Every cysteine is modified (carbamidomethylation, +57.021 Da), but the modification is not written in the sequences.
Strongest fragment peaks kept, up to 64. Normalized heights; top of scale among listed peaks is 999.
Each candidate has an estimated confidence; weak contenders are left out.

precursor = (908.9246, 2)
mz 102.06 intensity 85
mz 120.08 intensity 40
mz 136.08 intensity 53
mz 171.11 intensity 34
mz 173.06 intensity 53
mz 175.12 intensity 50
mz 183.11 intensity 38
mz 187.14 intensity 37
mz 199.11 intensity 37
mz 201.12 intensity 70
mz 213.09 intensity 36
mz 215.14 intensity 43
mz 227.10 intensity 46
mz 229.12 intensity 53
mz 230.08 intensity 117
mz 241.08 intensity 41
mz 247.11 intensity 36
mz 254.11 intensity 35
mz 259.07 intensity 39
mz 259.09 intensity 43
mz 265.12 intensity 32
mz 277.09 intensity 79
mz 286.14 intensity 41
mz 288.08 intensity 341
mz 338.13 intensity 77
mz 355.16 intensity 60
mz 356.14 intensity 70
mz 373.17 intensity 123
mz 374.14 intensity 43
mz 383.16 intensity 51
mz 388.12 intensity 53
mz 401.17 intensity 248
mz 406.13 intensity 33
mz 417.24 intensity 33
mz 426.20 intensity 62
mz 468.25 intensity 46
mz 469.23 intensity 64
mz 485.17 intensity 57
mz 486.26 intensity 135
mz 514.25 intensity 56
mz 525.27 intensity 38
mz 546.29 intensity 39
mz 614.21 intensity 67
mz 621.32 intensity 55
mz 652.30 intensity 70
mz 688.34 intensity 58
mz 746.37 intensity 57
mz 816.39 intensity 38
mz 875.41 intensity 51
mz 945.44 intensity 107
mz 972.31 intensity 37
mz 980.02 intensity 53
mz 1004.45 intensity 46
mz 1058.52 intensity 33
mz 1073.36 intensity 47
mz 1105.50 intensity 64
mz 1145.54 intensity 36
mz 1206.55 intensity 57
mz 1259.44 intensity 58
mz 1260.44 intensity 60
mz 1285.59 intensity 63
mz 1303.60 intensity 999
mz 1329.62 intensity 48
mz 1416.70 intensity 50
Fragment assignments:
* 175.12 = y1 +R
* 417.24 = y3 +LE
* 546.29 = y4 +E
* 746.37 = y6 +AE
* 875.41 = y7 +E
* 1004.45 = y8 +E
* 1105.50 = y9 +T
* 1206.55 = y10 +T
* 1303.60 = y11 +P
* 652.30 = y11^2
* 1416.70 = y12 +L
* 173.06 = b2 +N(+0.98)G
* 288.08 = b3 +D
* 401.17 = b4 +L
* 514.25 = b5 +L
* 1285.59 = y11-H2O
* 383.16 = b4-H2O
* 373.17 = a4
* 486.26 = a5
* 171.11 = PT-CO internal
* 199.11 = PT internal
* 201.12 = DL-CO internal
* 229.12 = DL internal
* 241.08 = EE-H2O internal
* 259.09 = EE internal
* 286.14 = GDL internal
* 102.06 = Imm-E
Call: N(+0.98)GDLLPTTEEAEELER
Probability correct: 0.99
Precursor error: -1.5 ppm
Explained intensity: 61%
Bond coverage: 12 of 15
Protein: INO80 complex subunit D (INO80D, Q53TQ3)
Organism: Homo sapiens
Neutral mass: 1815.835 Da

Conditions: In terms of species, the sample is from Homo sapiens. Experimental condition: material: T lymphocyte nuclei; extract: TiO2 phosphopeptide enrichment; silac mix: resting vs IL-2 stimulated 5 min. The peptides come from proteins digested with trypsin. The fragmentation method was HCD.